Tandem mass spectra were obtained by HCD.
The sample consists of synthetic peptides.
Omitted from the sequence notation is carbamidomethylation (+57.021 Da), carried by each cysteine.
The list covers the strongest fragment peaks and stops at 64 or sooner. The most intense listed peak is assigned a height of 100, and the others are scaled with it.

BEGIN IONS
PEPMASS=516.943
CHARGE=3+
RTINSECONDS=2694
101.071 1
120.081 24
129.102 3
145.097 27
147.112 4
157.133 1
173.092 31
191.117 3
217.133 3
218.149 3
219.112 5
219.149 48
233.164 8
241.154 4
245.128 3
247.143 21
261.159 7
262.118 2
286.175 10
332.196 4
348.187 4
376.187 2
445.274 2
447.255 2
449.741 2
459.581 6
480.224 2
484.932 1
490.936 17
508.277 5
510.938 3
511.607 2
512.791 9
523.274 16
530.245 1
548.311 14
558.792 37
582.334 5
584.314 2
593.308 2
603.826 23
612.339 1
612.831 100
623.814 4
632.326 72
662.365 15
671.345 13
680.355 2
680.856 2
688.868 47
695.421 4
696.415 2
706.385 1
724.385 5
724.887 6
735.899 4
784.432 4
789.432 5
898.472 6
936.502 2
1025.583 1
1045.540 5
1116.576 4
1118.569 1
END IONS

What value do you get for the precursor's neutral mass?
The expression (m/z − 1.00728) × 3 evaluates to 1547.807 Da.

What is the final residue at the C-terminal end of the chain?
That is lysine (K).

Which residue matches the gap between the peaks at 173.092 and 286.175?
The residue mass of leucine or isoleucine (L/I) is 113.084, which matches the gap of 113.083.

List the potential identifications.
#1 TAIFAFNISHVSNK (confidence 99%)

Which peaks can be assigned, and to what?
147.112 [y1], 348.187 [y3], 447.255 [y4], 584.314 [y5], 671.345 [y6], 784.432 [y7], 898.472 [y8], 449.741 [y8²⁺], 1045.540 [y9], 523.274 [y9²⁺], 1116.576 [y10], 558.792 [y10²⁺], 632.326 [y11²⁺], 688.868 [y12²⁺], 459.581 [y12³⁺], 724.385 [y13²⁺], 173.092 [b2], 286.175 [b3], 129.102 [y1-H2O], 623.814 [y11-NH3²⁺], 680.355 [y12-NH3²⁺], 145.097 [a2], 510.938 [precursor-H2O³⁺], 191.117 [int. FA-CO], 219.112 [int. FA], 233.164 [int. IF-CO], 261.159 [int. IF], 262.118 [int. FN], 332.196 [int. AIF], 480.224 [int. FAFN], 120.081 [Imm-F], 680.856 [y12-NH3²⁺ iso1], 724.887 [y13²⁺ iso1]